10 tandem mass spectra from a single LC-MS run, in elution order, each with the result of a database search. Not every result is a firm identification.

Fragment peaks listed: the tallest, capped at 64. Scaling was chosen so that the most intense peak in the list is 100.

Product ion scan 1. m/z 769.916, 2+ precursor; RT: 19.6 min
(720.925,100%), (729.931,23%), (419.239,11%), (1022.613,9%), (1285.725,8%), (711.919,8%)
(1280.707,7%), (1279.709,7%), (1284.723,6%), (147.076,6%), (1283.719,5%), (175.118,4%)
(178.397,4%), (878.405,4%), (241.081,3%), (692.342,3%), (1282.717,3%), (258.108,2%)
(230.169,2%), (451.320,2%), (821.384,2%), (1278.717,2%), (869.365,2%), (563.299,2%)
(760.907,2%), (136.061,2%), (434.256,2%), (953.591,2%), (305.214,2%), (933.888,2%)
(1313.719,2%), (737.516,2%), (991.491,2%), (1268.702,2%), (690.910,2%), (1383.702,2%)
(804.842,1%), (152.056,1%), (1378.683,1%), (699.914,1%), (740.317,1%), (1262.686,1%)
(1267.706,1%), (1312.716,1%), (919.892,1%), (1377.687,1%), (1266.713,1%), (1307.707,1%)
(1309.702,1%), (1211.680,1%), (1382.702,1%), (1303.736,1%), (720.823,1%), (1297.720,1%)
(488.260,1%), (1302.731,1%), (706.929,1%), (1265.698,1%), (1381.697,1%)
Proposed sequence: [TMTpro]-K[TMTpro]SES[Phospho]PFR
Conf.: 90%
Elemental formula: C53[13C]14H110N13[15N]4O21P | Monoisotopic mass: 1537.8151 Da | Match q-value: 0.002 | Residues whose order the peaks leave open: S2-E3, P5-F6
Marked peaks: y(1) (175.118); whole tag (305.214); y(3) (419.239); y(4)-H3PO4 (488.260); p-H3PO4 2+ (720.925); b(1) (737.516); p-H2O 2+ (760.907); b(3) (953.591); b(4)-H3PO4 (1022.613); b(6)-H3PO4 (1266.713); b(6)-H3PO4 isotope (1267.706); b(6)-H3PO4 2nd isotope (1268.702)

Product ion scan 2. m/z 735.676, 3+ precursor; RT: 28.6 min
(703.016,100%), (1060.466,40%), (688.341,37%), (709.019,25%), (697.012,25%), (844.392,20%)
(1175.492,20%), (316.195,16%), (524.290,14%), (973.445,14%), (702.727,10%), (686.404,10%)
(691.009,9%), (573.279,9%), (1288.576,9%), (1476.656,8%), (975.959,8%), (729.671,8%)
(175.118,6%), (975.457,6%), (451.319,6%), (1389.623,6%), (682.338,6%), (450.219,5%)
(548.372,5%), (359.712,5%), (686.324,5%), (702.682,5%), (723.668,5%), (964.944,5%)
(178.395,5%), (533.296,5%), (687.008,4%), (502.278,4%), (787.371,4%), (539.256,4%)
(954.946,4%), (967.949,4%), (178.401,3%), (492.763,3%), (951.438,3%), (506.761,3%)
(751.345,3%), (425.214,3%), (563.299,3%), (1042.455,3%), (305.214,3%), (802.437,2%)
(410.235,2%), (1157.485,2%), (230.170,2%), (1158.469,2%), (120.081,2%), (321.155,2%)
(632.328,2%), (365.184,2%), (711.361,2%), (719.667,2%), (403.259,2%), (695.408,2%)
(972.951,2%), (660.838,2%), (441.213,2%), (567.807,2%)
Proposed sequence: [TMTpro]-RTS[Phospho]STLDSEGTFNSYR
Conf.: 80%
Competing matches: [TMTpro]-RT[Phospho]SSTLDSEGTFNSYR, probability 20%
The peaks do not settle the modification site.
Marked peaks (best match): immonium F (120.081); y(1) (175.118); whole tag (305.214); b(3)-H3PO4 2+ (316.195); y(2)-NH3 (321.155); b(4)-H3PO4 2+ (359.712); b(3) 2+ (365.184); b(5)-H3PO4 2+ (410.235); y(3) (425.214); b(5)-H2O 2+ (450.219); b(6)-H2O 2+ (506.761); b(7)-H3PO4 2+ (524.290); y(4) (539.256); b(8)-H3PO4 2+ (567.807); b(7) 2+ (573.279); b(9)-H3PO4 2+ (632.328); b(10)-H3PO4 2+ (660.838); y(5) (686.324); p-H3PO4 3+ (703.016); p-H2O 3+ (729.671); b(11)-H2O 2+ (751.345); y(6) (787.371); y(7) (844.392); y(9)-H2O (1042.455); y(9) (1060.466); y(10)-H2O (1157.485); y(10)-NH3 (1158.469); y(10) (1175.492); y(11) (1288.576); y(12) (1389.623); y(13) (1476.656)

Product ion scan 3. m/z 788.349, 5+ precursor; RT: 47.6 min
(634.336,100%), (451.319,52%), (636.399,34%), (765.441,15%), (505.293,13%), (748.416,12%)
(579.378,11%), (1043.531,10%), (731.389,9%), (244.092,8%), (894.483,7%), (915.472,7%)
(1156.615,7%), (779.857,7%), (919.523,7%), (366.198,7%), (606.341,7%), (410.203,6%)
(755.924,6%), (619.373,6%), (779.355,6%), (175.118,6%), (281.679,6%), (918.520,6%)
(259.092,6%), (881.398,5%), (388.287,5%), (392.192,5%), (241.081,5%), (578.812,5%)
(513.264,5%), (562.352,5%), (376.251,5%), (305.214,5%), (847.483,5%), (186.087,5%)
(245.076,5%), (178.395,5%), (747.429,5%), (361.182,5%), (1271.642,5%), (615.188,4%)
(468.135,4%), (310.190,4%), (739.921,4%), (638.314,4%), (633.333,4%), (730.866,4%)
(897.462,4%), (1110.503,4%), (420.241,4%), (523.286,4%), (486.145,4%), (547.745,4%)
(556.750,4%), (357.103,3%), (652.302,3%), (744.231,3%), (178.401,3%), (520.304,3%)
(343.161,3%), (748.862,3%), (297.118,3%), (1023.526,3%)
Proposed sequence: [TMTpro]-AEEPPSQLDQDTQVQDMDEGS[Phospho]DDEEEGQK[TMTpro]
Conf.: 65%
Competing matches: [TMTpro]-AEEPPSQLDQDT[Phospho]QVQDMDEGSDDEEEGQK[TMTpro], probability 35%
The peaks do not settle the modification site.
Marked peaks (best match): GQ internal (186.087); EE-H2O internal (241.081); DQ internal (244.092); DE internal (245.076); EE internal (259.092); y(2)-NH3 2+ (281.679); whole tag (305.214); y(3)-NH3 2+ (310.190); VQD internal (343.161); b(1) (376.251); PPSQ internal (410.203); y(1) (451.319); b(2) (505.293); PPSQL internal (523.286); y(2)-NH3 (562.352); y(2) (579.378); a(3) (606.341); y(3)-NH3 (619.373); b(3) (634.336); y(3) (636.399); PPSQLD internal (638.314); b(4) (731.389); y(4)-H2O (747.429); y(4)-NH3 (748.416); y(4) (765.441); y(5) (894.483); b(6)-H2O (897.462); b(6) (915.472); y(6) (1023.526); b(7) (1043.531); b(8) (1156.615); b(9) (1271.642)

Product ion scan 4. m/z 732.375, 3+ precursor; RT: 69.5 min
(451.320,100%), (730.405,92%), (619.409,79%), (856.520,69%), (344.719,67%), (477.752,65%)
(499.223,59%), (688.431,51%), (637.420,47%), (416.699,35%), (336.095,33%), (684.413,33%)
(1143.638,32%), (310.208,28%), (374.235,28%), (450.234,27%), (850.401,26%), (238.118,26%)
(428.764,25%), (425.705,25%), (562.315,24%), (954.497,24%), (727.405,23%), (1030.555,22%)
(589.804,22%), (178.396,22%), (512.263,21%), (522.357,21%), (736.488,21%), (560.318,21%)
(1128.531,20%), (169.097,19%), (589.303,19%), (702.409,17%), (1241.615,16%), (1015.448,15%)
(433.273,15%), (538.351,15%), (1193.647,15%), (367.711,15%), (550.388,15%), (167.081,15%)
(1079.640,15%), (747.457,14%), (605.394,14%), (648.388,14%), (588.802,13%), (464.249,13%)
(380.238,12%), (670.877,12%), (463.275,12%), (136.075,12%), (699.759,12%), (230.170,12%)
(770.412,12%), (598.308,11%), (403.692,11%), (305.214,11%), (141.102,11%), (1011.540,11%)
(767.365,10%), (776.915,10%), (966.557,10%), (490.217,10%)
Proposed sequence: [TMTpro]-S[Phospho]PPTTM[Oxidation]LLPAS[Phospho]PAK[TMTpro]
Conf.: 98%
Elemental formula: C79[13C]14H159N17[15N]4O32P2S | Monoisotopic mass: 2194.1007 Da | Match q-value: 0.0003 | Residues whose order the peaks leave open: S1-T4, T5-M6, P9-S11
Marked peaks: PA-CO internal (141.102); PA internal (169.097); whole tag (305.214); y(3) 2+ (310.208); PAS[Phospho] internal (336.095); y(4)-H3PO4 2+ (344.719); y(5)-H3PO4 2+ (380.238); y(6)-H3PO4 2+ (428.764); y(1) (451.320); y(6) 2+ (477.752); y(2) (522.357); y(3) (619.409); y(4)-H3PO4 (688.431); b(4) (767.365); b(5)-H2O (850.401); y(6)-H3PO4 (856.520); y(6) (954.497); b(6) (1015.448); b(7)-H3PO4 (1030.555); b(7) (1128.531); b(8)-H3PO4 (1143.638); b(8) (1241.615)

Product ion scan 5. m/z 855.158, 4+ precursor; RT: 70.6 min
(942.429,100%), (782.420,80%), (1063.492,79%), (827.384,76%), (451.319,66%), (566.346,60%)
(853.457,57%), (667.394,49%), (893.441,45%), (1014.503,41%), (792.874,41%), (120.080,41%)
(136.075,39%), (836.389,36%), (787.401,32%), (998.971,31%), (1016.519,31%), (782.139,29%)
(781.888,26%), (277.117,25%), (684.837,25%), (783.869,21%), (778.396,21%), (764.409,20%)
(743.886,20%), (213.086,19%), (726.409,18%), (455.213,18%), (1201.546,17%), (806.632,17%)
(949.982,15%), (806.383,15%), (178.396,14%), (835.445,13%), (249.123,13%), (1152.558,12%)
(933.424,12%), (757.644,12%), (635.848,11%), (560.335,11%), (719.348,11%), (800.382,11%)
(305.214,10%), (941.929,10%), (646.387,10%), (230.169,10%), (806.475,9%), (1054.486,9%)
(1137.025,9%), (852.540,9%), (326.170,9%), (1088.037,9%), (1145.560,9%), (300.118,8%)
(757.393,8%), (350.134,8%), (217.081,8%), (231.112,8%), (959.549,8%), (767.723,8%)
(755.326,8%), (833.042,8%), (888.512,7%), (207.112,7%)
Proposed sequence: [TMTpro]-K[TMTpro]DS[Phospho]EGYSESPDLEFEYADTDK[TMTpro]
Conf.: 98%
Elemental formula: C128[13C]21H225N26[15N]6O56P | Monoisotopic mass: 3416.6006 Da | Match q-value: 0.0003 | Residues whose order the peaks leave open: K1-D2, S3-Y6, S7-E8, P10-D11
Marked peaks: immonium F (120.080); immonium Y (136.075); PD internal (213.086); SE internal (217.081); EF-CO internal (249.123); EF internal (277.117); SPD internal (300.118); whole tag (305.214); PDL internal (326.170); EGY internal (350.134); y(1) (451.319); PDLE internal (455.213); y(2) (566.346); b(6)-H3PO4 2+ (635.848); y(3) (667.394); b(6) 2+ (684.837); b(7)-H2O 2+ (719.348); b(8)-H3PO4 2+ (743.886); y(4)-H2O (764.409); y(4) (782.420); b(8)-H2O 2+ (783.869); b(9)-H3PO4 2+ (787.401); b(8) 2+ (792.874); b(9)-H2O 2+ (827.384); y(5)-H2O (835.445); b(9) 2+ (836.389); b(2) (852.540); y(5) (853.457); b(11)-H3PO4 2+ (893.441); b(11)-H2O 2+ (933.424); b(11) 2+ (942.429); b(12)-H3PO4 2+ (949.982); b(12) 2+ (998.971); b(13)-H3PO4 2+ (1014.503); y(6) (1016.519); b(13)-H2O 2+ (1054.486); b(13) 2+ (1063.492); b(14)-H3PO4 2+ (1088.037); b(14) 2+ (1137.025); y(7) (1145.560); b(15)-H3PO4 2+ (1152.558); b(15) 2+ (1201.546)

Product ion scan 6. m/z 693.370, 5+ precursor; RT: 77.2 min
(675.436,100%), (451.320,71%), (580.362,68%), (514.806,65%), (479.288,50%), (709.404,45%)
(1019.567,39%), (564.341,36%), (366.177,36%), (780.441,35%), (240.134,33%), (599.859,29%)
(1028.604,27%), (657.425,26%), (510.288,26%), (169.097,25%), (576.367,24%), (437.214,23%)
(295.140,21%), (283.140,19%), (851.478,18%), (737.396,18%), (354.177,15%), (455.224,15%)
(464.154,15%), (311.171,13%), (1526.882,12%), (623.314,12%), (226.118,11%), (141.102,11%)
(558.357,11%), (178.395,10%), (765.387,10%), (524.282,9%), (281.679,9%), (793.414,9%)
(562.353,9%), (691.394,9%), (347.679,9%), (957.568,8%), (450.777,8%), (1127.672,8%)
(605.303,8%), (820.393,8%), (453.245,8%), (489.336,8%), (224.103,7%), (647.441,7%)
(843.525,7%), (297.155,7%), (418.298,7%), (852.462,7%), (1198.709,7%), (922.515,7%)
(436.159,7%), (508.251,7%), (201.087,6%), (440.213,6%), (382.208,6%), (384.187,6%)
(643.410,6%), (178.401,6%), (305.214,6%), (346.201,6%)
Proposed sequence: [TMTpro]-LASVPAGGAVAVSAAPGS[Phospho]AAPAAGSAPAAAEEK[TMTpro]
Conf.: 75%
Competing matches: [TMTpro]-LASVPAGGAVAVS[Phospho]AAPGSAAPAAGSAPAAAEEK[TMTpro], probability 15%; [TMTpro]-LASVPAGGAVAVSAAPGSAAPAAGS[Phospho]APAAAEEK[TMTpro], probability 5%
The peaks do not settle the modification site.
Marked peaks (best match): PA-CO internal (141.102); PA internal (169.097); AE internal (201.087); PAG internal (226.118); AAP internal (240.134); y(2)-H2O 2+ (281.679); PAGG internal (283.140); AAPG internal (297.155); whole tag (305.214); AAPA internal (311.171); y(3)-H2O 2+ (346.201); PAGGA internal (354.177); y(4)-NH3 2+ (382.208); PAAGS internal (384.187); b(1) (418.298); PAAAE internal (440.213); y(1) (451.320); y(6)-NH3 2+ (453.245); PAAGSA internal (455.224); PGS[Phospho]AA internal (464.154); b(2) (489.336); y(7) 2+ (510.288); b(3)-H2O (558.357); y(2)-H2O (562.353); b(3) (576.367); y(2) (580.362); a(4) (647.441); b(4)-H2O (657.425); b(4) (675.436); y(3)-H2O (691.394); y(3) (709.404); y(13) 2+ (737.396); y(4) (780.441); b(6) (843.525); y(5) (851.478); y(6) (922.515); b(8) (957.568); y(7) (1019.567); b(9) (1028.604); b(10) (1127.672); b(11) (1198.709); b(15) (1526.882)

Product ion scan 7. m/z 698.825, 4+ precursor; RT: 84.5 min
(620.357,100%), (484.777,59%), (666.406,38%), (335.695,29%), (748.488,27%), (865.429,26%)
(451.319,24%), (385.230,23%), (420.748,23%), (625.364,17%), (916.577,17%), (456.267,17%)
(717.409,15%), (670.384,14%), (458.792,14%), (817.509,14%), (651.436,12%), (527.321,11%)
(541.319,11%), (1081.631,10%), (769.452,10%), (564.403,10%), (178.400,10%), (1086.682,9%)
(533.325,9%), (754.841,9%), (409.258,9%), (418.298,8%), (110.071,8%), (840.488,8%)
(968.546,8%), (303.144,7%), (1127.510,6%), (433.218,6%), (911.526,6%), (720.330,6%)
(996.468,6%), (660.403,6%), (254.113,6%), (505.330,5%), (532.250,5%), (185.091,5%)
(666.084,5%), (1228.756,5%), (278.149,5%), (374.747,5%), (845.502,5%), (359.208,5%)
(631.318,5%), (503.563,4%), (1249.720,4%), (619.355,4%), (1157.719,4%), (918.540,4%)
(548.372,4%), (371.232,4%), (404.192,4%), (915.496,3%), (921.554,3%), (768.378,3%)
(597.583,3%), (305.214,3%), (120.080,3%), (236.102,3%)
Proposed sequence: [TMTpro]-LSDPPTSPSS[Phospho]PSQMMPHVQTHF
Conf.: 75%
Competing matches: [TMTpro]-LSDPPTS[Phospho]PSSPSQMMPHVQTHF, probability 15%
The peaks do not settle the modification site.
Marked peaks (best match): immonium H (110.071); immonium F (120.080); y(2) (303.144); whole tag (305.214); y(3) (404.192); b(1) (418.298); y(7) 2+ (433.218); b(2) (505.330); y(4) (532.250); y(15) 3+ (597.583); b(3) (620.357); y(5) (631.318); b(4) (717.409); y(12) 2+ (720.330); y(13)-H3PO4 2+ (754.841); y(6) (768.378); y(7) (865.429); y(8) (996.468); y(9) (1127.510)

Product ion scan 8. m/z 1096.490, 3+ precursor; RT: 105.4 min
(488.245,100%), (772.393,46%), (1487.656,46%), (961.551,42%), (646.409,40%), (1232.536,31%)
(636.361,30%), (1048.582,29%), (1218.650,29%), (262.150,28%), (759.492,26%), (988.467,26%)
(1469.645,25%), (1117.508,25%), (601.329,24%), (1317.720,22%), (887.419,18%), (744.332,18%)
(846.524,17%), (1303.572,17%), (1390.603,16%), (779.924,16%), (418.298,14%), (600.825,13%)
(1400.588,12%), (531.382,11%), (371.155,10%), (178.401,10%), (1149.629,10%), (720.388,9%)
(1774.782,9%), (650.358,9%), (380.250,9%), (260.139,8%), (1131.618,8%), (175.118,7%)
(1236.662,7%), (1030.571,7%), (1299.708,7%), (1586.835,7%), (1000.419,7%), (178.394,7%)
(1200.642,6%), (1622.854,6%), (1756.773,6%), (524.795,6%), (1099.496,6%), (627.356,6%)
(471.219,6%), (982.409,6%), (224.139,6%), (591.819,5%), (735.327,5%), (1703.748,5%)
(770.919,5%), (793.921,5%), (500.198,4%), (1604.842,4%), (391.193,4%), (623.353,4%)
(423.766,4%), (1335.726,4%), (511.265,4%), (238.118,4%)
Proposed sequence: [TMTpro]-LLDLSDSTS[Phospho]VAS[Phospho]FPSADETDGNLPESR
Conf.: 90%
Elemental formula: C126[13C]7H214N32[15N]2O58P2 | Monoisotopic mass: 3286.4492 Da | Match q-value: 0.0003 | Residues whose order the peaks leave open: S9-F13, G21-N22
Marked peaks: y(1) (175.118); y(2) (262.150); PSAD internal (371.155); y(3) (391.193); b(1) (418.298); y(4)-NH3 (471.219); y(4) (488.245); PSADE internal (500.198); b(2) (531.382); y(5) (601.329); b(3) (646.409); y(14)-H2O 2+ (735.327); y(14) 2+ (744.332); b(4) (759.492); y(7) (772.393); b(5) (846.524); y(8) (887.419); b(6) (961.551); y(9) (988.467); b(7)-H2O (1030.571); b(7) (1048.582); y(10)-H2O (1099.496); y(10) (1117.508); b(8)-H2O (1131.618); b(8) (1149.629); b(9)-H3PO4 (1218.650); y(11) (1232.536); y(12) (1303.572); b(10)-H3PO4 (1317.720); y(13) (1390.603); y(14)-H2O (1469.645); y(14) (1487.656); y(16)-H3PO4 (1703.748); y(17)-H3PO4 (1774.782)

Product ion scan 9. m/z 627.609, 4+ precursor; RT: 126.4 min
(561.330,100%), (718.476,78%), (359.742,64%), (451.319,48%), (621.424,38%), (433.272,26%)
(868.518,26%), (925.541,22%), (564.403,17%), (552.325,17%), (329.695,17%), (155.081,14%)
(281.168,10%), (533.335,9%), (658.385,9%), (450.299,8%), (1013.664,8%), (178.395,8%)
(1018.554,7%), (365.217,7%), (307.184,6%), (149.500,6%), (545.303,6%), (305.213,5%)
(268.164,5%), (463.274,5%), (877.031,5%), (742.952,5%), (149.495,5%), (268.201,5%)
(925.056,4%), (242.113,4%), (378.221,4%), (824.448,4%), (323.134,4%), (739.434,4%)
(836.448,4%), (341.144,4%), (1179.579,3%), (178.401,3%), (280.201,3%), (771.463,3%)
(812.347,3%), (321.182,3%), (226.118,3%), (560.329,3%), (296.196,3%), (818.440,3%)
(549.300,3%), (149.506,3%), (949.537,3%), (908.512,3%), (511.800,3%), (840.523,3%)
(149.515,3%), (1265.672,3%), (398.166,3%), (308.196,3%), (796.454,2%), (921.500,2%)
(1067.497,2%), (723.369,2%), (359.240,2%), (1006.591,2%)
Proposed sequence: [TMTpro]-QQPPLGPSSSLLS[Phospho]LPGLK[TMTpro]
Conf.: 60%
Competing matches: [TMTpro]-QQPPLGPS[Phospho]SSLLSLPGLK[TMTpro], probability 15%; [TMTpro]-QQPPLGPSSS[Phospho]LLSLPGLK[TMTpro], probability 15%; [TMTpro]-QQPPLGPSS[Phospho]SLLSLPGLK[TMTpro], probability 10%
The peaks do not settle the modification site.
Marked peaks (best match): GP internal (155.081); QP internal (226.118); GPS internal (242.113); PLG internal (268.164); whole tag (305.213); PPL internal (308.196); y(4) 2+ (359.742); PPLG internal (365.217); b(1) (433.272); y(1) (451.319); a(2) (533.335); PPLGPS internal (549.300); b(2) (561.330); y(2) (564.403); y(3) (621.424); b(3) (658.385); y(4) (718.476); y(12)-H3PO4 2+ (742.952); y(13)-H3PO4 2+ (771.463); a(5) (840.523); b(5) (868.518); b(6)-NH3 (908.512); y(16)-H3PO4 2+ (925.056); b(6) (925.541); y(7)-H3PO4 (1013.664); b(10)-H2O (1265.672)

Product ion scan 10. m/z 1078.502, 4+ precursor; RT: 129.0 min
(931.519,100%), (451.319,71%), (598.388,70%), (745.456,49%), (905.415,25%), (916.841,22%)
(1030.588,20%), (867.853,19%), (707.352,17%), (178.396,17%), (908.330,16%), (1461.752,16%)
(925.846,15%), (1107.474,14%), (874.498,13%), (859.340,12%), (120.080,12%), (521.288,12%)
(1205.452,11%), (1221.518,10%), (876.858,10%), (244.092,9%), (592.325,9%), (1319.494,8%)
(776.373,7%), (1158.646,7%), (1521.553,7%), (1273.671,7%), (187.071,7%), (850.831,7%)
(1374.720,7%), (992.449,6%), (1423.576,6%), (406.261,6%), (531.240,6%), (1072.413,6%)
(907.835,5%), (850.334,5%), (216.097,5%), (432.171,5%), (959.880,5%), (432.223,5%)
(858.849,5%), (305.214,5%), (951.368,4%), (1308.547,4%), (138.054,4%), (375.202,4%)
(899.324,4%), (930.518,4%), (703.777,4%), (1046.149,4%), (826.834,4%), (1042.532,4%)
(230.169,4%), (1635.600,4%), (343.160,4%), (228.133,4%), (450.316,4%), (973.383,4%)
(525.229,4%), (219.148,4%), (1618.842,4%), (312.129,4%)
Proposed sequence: [TMTpro]-TDADS[Phospho]ESDNSDNNTIFVQGLGEGVSTDQVGEFFK[TMTpro]
Conf.: 95%
Elemental formula: C168[13C]14H279N42[15N]4O72P | Monoisotopic mass: 4309.9673 Da | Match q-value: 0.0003 | Residues whose order the peaks leave open: S5-D8, S10-D11, N13-V24
Marked peaks: immonium F (120.080); DA internal (187.071); NT internal (216.097); VQ internal (228.133); DQ internal (244.092); whole tag (305.214); DQV internal (343.160); FVQ internal (375.202); b(1) (406.261); STDQ internal (432.171); FVQG internal (432.223); y(1) (451.319); b(2) (521.288); b(3) (592.325); y(2) (598.388); b(4) (707.352); y(3) (745.456); b(5)-H3PO4 (776.373); y(4) (874.498); b(6)-H3PO4 (905.415); y(5) (931.519); b(7)-H3PO4 (992.449); y(6) (1030.588); y(17)-H2O 2+ (1042.532); b(7)-H2O (1072.413); b(8)-H3PO4 (1107.474); y(7) (1158.646); b(8) (1205.452); b(9)-H3PO4 (1221.518); y(8) (1273.671); b(10)-H3PO4 (1308.547); b(9) (1319.494); y(9) (1374.720); b(11)-H3PO4 (1423.576); y(10) (1461.752); b(11) (1521.553); b(12) (1635.600)

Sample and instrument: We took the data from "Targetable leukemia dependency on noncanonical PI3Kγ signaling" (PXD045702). The biological material was derived from Homo sapiens. The sample: extract: phosphopeptide enrichment (Fe-NTA). Digested with trypsin. Instrument: Orbitrap Fusion Lumos; fragmentation: HCD.